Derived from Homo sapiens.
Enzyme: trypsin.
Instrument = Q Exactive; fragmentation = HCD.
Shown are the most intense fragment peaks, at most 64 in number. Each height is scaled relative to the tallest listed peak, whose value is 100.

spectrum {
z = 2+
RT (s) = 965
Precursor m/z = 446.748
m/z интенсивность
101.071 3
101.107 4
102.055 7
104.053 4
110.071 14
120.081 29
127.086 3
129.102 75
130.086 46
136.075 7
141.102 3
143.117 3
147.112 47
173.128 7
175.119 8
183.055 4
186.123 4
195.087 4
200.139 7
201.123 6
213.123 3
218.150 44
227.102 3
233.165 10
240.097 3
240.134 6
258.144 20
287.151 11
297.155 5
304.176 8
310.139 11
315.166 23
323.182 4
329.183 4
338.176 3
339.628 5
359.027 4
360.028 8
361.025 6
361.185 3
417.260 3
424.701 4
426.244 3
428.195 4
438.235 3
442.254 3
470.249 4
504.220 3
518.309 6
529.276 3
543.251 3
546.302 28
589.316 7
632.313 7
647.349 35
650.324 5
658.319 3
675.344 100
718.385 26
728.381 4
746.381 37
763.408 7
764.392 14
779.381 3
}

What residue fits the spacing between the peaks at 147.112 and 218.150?
Measured gap 71.038 versus residue mass 71.037: a match to alanine (A).

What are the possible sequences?
FRLEEAK (0.99)

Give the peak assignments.
- 675.344: b5
- 129.102: y1-H2O
- 147.112: y1
- 130.086: y1-NH3
- 218.150: y2
- 746.381: b6
- 647.349: a5
- 120.081: F immonium
- 546.302: b4
- 718.385: a6
- 287.151: b2-NH3
- 304.176: b2
- 200.139: y2-H2O
- 102.055: E immonium
- 589.316: y5
- 518.309: a4
- 201.123: y2-NH3
- 329.183: y3-H2O
- 101.107: K immonium
- 529.276: b4-NH3
- 417.260: b3
- 338.176: b5 2+
- 438.235: precursor-NH3 2+
- 658.319: b5-NH3

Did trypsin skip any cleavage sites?
The missed-cleavage count is 1, with no cut after R2.

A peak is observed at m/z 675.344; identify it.
Assignment for m/z 675.344: b5, i.e. the first 5 residues (FRLEE), charge 1+.